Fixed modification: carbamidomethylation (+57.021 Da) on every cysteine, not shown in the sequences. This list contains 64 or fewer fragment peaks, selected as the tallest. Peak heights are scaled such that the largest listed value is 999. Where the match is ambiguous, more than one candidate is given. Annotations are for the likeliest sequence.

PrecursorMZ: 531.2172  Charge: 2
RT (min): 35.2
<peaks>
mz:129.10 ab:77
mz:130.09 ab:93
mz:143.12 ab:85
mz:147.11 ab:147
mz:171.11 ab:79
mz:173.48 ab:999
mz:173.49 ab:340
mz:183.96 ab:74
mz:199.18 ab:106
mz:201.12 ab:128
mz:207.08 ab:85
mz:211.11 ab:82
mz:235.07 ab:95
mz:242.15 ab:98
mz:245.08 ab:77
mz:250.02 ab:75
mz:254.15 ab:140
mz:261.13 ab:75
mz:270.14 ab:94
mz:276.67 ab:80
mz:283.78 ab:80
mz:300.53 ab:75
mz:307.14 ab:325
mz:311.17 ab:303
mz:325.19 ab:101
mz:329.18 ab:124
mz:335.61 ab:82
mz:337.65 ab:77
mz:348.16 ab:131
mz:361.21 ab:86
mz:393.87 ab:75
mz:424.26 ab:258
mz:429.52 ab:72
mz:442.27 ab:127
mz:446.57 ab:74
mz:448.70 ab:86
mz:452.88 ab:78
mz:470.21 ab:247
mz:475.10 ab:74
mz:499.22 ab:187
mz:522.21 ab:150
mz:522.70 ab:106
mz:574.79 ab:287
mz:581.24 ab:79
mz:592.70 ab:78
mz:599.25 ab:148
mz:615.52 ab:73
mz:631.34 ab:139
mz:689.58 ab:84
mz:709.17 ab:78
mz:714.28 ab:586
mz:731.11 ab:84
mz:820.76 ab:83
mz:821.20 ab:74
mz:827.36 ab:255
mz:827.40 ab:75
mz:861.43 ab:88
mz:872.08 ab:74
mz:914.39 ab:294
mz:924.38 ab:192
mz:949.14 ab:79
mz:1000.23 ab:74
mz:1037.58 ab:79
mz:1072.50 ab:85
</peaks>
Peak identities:
y1+ +K: 147.11
y2+ +C: 307.14
y3+ +Y: 470.21
y4+ +E: 599.25
y5+ +D: 714.28
y6+ +L: 827.36
y7+ +S: 914.39
b2+ +M(ox)S: 235.07
b3+ +L: 348.16
y1-H2O+: 129.10
y1-NH3+: 130.09
y4-H2O+: 581.24
y7-H2O++: 448.70
a2+: 207.08
precursor-CH4SO++: 499.22
precursor-H2O++: 522.21
precursor-NH3++: 522.70
Ranked matches:
* M(ox)SLDEYCK [0.99]
Precursor error: -0.6 ppm
Bond coverage: 7 of 7
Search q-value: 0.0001
Protein: Carbamoyl phosphate synthase arginine-specific small chain (CHLRE_06g308500v5, A8IMN5)
Position in protein: 174-181
Taxon: Chlamydomonas reinhardtii
Neutral mass: 1060.420 Da
Residues the ladder does not order: none

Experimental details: The biological material was derived from Chlamydomonas reinhardtii. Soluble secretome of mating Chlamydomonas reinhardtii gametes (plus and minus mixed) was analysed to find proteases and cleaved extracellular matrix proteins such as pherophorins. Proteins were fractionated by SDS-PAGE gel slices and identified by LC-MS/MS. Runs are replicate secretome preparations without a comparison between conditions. The sample: material: soluble secretome of mating gametes; extract: SDS-PAGE gel slice, tryptic digest. The protein sample was treated with trypsin for digestion. MS/MS on Orbitrap Fusion, fragmentation by HCD.